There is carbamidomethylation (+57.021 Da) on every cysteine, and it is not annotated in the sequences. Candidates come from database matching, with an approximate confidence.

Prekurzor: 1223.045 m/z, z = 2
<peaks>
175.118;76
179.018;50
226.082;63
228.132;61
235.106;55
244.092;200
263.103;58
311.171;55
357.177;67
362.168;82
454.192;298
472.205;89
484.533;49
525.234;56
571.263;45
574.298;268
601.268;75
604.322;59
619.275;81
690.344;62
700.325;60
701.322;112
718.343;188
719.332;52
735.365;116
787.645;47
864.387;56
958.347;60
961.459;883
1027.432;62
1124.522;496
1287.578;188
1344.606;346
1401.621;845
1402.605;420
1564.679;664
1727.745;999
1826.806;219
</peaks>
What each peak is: 175.12 y1; 604.32 y5; 735.37 y6; 961.46 y8; 1124.52 y9; 1287.58 y10; 1344.61 y11; 1401.62 y12; 701.32 y12²⁺; 1564.68 y13; 1727.75 y14; 864.39 y14²⁺; 1826.81 y15; 244.09 b2; 357.18 b3; 472.21 b4; 619.28 b5; 718.34 b6; 226.08 b2-H2O; 454.19 b4-H2O; 601.27 b5-H2O; 700.33 b6-H2O; 1027.43 b8-NH3; 690.34 a6; 228.13 int. NI; 235.11 int. DF-CO; 263.10 int. DF; 362.17 int. DFV; 525.23 int. DFVY
Call: ENIDFVYYGGYYPEMGQMLR 99%
PTMs: none; Bonds covered: 14 of 19; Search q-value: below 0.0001; Protein match: Leucine-specific-binding protein (livK, P04816); Species: Escherichia coli; Neutral mass: 2444.075 Da; Order taken from the database: E1-N2, P13-E14, G16-L19

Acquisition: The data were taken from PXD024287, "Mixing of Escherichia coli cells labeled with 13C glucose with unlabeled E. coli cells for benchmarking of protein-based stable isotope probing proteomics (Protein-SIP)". The sample analysed here came from Escherichia coli. Sample details: strain: K-12; material: cell pellet; medium: M9 minimal medium with glucose. The digesting enzyme was trypsin. For these measurements the instrument was Q Exactive Plus and fragmentation was done by HCD.